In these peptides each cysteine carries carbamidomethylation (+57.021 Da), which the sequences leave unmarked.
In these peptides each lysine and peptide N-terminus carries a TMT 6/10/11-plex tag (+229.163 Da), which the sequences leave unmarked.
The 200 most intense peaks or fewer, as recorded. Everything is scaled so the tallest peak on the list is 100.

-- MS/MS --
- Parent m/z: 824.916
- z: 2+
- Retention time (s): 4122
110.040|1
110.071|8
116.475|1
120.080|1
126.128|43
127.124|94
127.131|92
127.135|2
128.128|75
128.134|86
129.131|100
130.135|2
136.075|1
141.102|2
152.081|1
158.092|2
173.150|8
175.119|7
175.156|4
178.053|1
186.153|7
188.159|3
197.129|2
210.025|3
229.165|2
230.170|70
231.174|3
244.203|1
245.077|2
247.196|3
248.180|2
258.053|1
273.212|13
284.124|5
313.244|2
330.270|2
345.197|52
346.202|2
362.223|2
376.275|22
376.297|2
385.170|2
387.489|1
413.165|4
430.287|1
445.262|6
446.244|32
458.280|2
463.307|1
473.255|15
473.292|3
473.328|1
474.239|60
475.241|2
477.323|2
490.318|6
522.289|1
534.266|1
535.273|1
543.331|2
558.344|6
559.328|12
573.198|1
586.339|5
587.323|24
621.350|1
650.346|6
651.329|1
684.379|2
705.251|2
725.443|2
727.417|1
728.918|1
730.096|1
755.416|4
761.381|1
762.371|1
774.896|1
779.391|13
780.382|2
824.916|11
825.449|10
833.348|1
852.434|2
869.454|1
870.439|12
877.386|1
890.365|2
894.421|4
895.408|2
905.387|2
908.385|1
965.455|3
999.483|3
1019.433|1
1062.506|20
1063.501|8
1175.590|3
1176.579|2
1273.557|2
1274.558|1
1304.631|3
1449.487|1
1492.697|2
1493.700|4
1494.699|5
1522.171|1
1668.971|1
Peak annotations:
- y1 +K, 376.275
- y2 +N, 490.318
- y3 +C, 650.346
- y4 +E, 779.391
- y5 +D, 894.421
- y6 +A, 965.455
- y7 +P, 1062.506
- y8 +L, 1175.590
- y9 +Q[Deamidated], 1304.631
- b1 +D, 345.197
- b2 +Q[Deamidated], 474.239
- b3 +L, 587.323
- b4 +P, 684.379
- b5 +A, 755.416
- b6 +D, 870.439
- b7 +E, 999.483
- b9 +CN, 1273.557
- y2-NH3, 473.292
- y4-H2O, 761.381
- y4-NH3, 762.371
- y5-NH3, 877.386
- b6-H2O, 852.434
- a2, 446.244
- a3, 559.328
- a5, 727.417
- precursor++, 824.916
- internal-DE, 245.077
- internal-PAD, 284.124
- internal-PADE, 413.165
- internal-PADEC, 573.198
- whole tag, 230.170
- tag reporter, 126.128
- tag reporter, 127.124
- tag reporter, 127.131
- tag reporter, 127.135
- tag reporter, 128.128
- tag reporter, 128.134
- tag reporter, 129.131
- tag reporter, 130.135
- whole tag iso1, 231.174
- b1 iso1, 346.202
- b2 iso1, 475.241
- y7 iso1, 1063.501
- b9 iso1, 1274.558
Putative peptide: DQ[Deamidated]LPADECNK - 99%
Molecular formula: C63[13C]8H115N15[15N]2O25S
Calculated monoisotopic mass: 1647.8180 Da
Matched intensity: 83%
Bond coverage: 9 of 9
Organism: Homo sapiens
Observed mass: 1647.817 Da

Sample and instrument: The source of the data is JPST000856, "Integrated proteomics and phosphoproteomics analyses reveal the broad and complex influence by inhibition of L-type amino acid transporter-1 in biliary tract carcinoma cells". Sample organism: Homo sapiens. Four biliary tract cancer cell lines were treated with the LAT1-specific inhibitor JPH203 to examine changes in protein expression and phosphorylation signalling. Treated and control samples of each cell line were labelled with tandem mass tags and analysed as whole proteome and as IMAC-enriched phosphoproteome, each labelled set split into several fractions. Protease: trypsin. Instrument used: Q Exactive.